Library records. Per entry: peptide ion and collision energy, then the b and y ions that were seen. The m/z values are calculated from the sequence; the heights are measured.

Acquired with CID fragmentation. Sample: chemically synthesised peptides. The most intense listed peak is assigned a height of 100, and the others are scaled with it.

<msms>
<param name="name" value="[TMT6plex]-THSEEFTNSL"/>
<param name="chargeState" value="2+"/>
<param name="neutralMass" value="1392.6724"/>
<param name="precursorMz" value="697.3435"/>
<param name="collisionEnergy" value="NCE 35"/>
<mz>219.134 331.218 333.177 407.201 434.225 468.277 480.735 531.259 555.309 581.293 588.280 631.796 684.351 710.336 813.394 839.378 926.410 960.462 1061.510 1063.469 1175.553</mz>
<i>1 2 5 13 6 10 28 28 5 9 47 100 15 3 36 1 3 55 33 2 3</i>
<annotation>"y2" "b1" "y3" "b5(2+)" "y4" "b2" "b6(2+)" "b7(2+)" "b3" "y5" "b8(2+)" "b9(2+)" "b4" "y6" "b5" "y7" "y8" "b6" "b7" "y9" "b8"</annotation>
</msms>

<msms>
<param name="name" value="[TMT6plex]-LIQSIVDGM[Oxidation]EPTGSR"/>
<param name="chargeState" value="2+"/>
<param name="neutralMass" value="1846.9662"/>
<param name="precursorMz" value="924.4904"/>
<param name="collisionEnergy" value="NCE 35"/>
<mz>319.172 343.254 456.338 517.273 584.397 589.280 646.315 671.429 784.513 793.351 850.372 883.581 965.399 998.608 1055.630 1064.468 1177.552 1202.665 1264.584 1331.708 1392.642 1505.726 1673.862</mz>
<i>2 13 13 25 15 1 4 13 16 1 61 38 6 100 3 10 5 3 8 10 4 7 2</i>
<annotation>"y3" "b1" "b2" "y5" "b3" "y11(2+)" "y6" "b4" "b5" "y7" "y8" "b6" "y9" "b7" "b8" "y10" "y11" "b9" "y12" "b10" "y13" "y14" "b14"</annotation>
</msms>

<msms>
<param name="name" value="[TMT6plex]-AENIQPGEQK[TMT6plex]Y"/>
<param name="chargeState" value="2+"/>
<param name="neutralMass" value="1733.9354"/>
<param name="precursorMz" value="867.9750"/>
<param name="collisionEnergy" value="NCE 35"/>
<mz>301.207 430.250 539.339 544.293 657.377 667.398 777.438 785.435 796.440 853.462 939.510 950.514 1068.552 1078.573 1191.657 1196.611 1305.700 1434.743</mz>
<i>3 11 7 19 25 14 33 77 3 7 2 100 12 13 7 5 11 4</i>
<annotation>"b1" "b2" "y2" "b3" "b4" "y3" "b10(2+)" "b5" "y4" "y5" "b7" "y6" "b8" "y7" "y8" "b9" "y9" "y10"</annotation>
</msms>

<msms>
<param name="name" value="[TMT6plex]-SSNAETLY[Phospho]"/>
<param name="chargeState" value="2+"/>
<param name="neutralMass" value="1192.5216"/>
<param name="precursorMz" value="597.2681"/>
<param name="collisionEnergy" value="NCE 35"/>
<mz>262.048 375.132 404.234 476.179 518.277 589.314 605.222 676.259 718.357 790.302 819.405 932.489</mz>
<i>3 30 1 33 5 100 2 3 36 1 41 5</i>
<annotation>"y1" "y2" "b2" "y3" "b3" "b4" "y4" "y5" "b5" "y6" "b6" "b7"</annotation>
</msms>

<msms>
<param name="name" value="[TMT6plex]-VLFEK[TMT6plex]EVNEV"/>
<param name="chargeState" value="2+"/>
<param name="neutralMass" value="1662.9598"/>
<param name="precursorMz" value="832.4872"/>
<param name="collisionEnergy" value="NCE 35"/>
<mz>329.239 442.323 538.295 589.283 602.871 652.405 709.426 718.434 773.948 946.541 1075.692 1204.734 1222.652 1303.803 1335.736 1417.846</mz>
<i>30 26 22 27 69 87 65 31 100 31 25 8 33 8 43 3</i>
<annotation>"b1" "b2" "y7(2+)" "y5" "b6(2+)" "b7(2+)" "b8(2+)" "b4" "b9(2+)" "y6" "b5" "b6" "y8" "b7" "y9" "b8"</annotation>
</msms>

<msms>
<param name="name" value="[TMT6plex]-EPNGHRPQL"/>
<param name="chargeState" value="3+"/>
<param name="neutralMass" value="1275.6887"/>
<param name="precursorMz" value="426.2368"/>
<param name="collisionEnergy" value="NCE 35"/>
<mz>132.102 260.160 325.690 354.201 357.213 359.213 382.698 411.222 456.266 459.749 460.749 509.275 513.314 570.308 573.304 627.330 650.373 707.395 764.389</mz>
<i>3 2 24 12 17 35 100 11 5 26 31 6 29 9 70 14 8 7 1</i>
<annotation>"y1" "y2" "y5(2+)" "y6(2+)" "y3" "b1" "b5(2+)" "y7(2+)" "b2" "y8(2+)" "b6(2+)" "b7(2+)" "y4" "b3" "b8(2+)" "b4" "y5" "y6" "b5"</annotation>
</msms>

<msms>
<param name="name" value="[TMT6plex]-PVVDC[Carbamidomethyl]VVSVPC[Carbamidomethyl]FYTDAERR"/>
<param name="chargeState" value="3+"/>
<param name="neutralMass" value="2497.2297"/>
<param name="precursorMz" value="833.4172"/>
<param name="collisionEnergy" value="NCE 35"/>
<mz>266.154 331.220 374.191 426.291 455.723 525.360 529.257 531.300 609.272 640.387 646.327 657.798 707.333 747.374 750.849 800.417 849.917 899.486 910.438 929.932 987.446 998.554 1036.980 1057.506 1085.586 1086.514 1162.566 1184.655 1217.537 1281.707 1314.590 1500.690 1967.944</mz>
<i>18 13 1 13 3 18 3 15 6 51 4 47 12 4 13 41 4 32 3 100 17 24 21 3 18 14 33 12 1 1 17 1 4</i>
<annotation>"y4(2+)" "y2" "y6(2+)" "b2" "y7(2+)" "b3" "y8(2+)" "y4" "y9(2+)" "b4" "y5" "y10(2+)" "y11(2+)" "y6" "y12(2+)" "b5" "y14(2+)" "b6" "y7" "y15(2+)" "y16(2+)" "b7" "y17(2+)" "y8" "b8" "y18(2+)" "b18(2+)" "b9" "y9" "b10" "y10" "y12" "b15"</annotation>
</msms>

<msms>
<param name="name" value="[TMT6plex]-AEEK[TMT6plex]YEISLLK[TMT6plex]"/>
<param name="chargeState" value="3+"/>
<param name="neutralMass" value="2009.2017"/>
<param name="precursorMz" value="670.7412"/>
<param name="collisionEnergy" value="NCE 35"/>
<mz>301.207 376.276 401.784 430.250 458.779 489.360 540.310 559.292 602.444 604.832 661.374 689.476 704.890 726.466 761.432 790.987 802.560 817.974 855.508 916.550 931.603 1079.614 1094.666 1208.656 1321.740</mz>
<i>2 19 2 8 8 24 17 10 14 100 31 32 36 18 30 18 27 24 13 1 7 1 3 2 2</i>
<annotation>"b1" "y1" "y5(2+)" "b2" "b4(2+)" "y2" "b5(2+)" "b3" "y3" "b6(2+)" "b7(2+)" "y4" "b8(2+)" "y8(2+)" "b9(2+)" "y9(2+)" "y5" "b10(2+)" "y10(2+)" "b4" "y6" "b5" "y7" "b6" "b7"</annotation>
</msms>